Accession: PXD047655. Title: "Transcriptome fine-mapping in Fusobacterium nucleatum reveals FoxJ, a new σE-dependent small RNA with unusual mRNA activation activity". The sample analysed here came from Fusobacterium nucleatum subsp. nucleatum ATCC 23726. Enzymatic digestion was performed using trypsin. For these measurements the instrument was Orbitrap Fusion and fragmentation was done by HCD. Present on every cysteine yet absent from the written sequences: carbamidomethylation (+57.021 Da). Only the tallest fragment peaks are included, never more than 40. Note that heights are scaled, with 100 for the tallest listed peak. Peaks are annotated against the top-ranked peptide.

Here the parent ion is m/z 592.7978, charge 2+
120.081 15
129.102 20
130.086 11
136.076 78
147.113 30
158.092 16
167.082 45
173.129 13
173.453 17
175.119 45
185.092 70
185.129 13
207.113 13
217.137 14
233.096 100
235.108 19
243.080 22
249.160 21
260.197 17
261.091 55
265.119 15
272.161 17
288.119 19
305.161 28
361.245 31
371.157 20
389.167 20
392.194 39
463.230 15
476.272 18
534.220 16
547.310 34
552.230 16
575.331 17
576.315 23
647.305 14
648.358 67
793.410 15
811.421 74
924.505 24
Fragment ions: 233.096 [a2] | 136.076 [immonium Y] | 811.421 [y7] | 648.358 [y6] | 261.091 [b2] | 547.310 [y5] | 361.245 [y3] | 147.113 [y1] | 924.505 [y8] | 243.080 [b2-H2O] | 389.167 [int(TAN(deam)T)] | 129.102 [y1-H2O] | 288.119 [int(TAN(deam))] | 476.272 [y4] | 260.197 [y2] | 793.410 [y7-H2O] | 265.119 [int(YT)] | 130.086 [y1-NH3]
Peptide call: EMIYTAN(deam)TIK
How sure: very strong
Mods: deamidation on N7
Calculated mass: 1183.5795 Da
Error: +1.3 ppm
Share of listed intensity explained: 56%
Bonds covered: 8 of 9
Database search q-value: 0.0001
Protein: Enoyl-CoA hydratase/isomerase family protein (crt, D5RAC1)
Order taken from the database: E1-M2